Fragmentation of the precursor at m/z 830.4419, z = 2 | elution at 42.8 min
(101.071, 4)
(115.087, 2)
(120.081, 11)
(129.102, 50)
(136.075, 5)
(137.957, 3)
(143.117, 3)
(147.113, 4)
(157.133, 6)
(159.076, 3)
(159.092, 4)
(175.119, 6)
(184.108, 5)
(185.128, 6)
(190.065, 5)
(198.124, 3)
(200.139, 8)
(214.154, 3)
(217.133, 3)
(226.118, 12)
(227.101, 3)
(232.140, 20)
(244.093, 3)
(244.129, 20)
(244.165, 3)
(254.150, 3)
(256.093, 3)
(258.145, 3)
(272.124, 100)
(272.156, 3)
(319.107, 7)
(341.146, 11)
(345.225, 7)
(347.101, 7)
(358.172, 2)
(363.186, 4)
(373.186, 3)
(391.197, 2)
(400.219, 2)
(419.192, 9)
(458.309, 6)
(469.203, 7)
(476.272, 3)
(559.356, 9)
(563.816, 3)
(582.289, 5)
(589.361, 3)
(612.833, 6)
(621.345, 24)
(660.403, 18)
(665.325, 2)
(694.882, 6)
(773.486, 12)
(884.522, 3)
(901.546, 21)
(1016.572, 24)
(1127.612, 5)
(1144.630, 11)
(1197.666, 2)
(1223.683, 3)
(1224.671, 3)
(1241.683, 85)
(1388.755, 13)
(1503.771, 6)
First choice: [+57.0215]-VDFPQDQLTTLIGR
Certainty: likely
Alternative assignments: VD[+57.0215]FPQDQLTTLIGR (long shot)
The fragments leave the site open.
From protein: Malate dehydrogenase (MDH2, F6TYW4)
Protein positions: 216-229
Organism: Equus caballus
What each peak is, assuming the first: y1 = 175.119, y2 = 232.140, y3 = 345.225, y4 = 458.309, y5 = 559.356, y6 = 660.403, y7 = 773.486, y8 = 901.546, y9 = 1016.572, y10 = 1144.630, y11 = 1241.683, y11++ = 621.345, y12 = 1388.755, y12++ = 694.882, y13 = 1503.771, b2 = 272.124, b3 = 419.192, y8-NH3 = 884.522, y10-NH3 = 1127.612, y10-H2O++ = 563.816, y11-H2O = 1223.683, y11-NH3++ = 612.833, a1 = 129.102, a2 = 244.129, a3 = 391.197, internal-PQ-CO = 198.124, internal-PQ = 226.118, internal-QD = 244.093, internal-PQD = 341.146, internal-FPQ = 373.186, internal-PQDQ = 469.203, internal-PQDQL = 582.289, imm(Q) = 101.071, imm(F) = 120.081

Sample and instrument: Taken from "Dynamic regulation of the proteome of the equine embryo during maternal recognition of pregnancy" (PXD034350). The origin of the sample is Equus caballus. Embryo samples concentrated on 10K Amicon filters, short SDS-PAGE, in-gel reduction, alkylation, LysC and trypsin digestion; nano-LC on a 50 cm C18 EasySpray column coupled to a Q Exactive HF-X, data-dependent acquisition, MaxQuant analysis. Sample details: material: embryo (conceptus). Protease: trypsin. Fragmentation was carried out by HCD.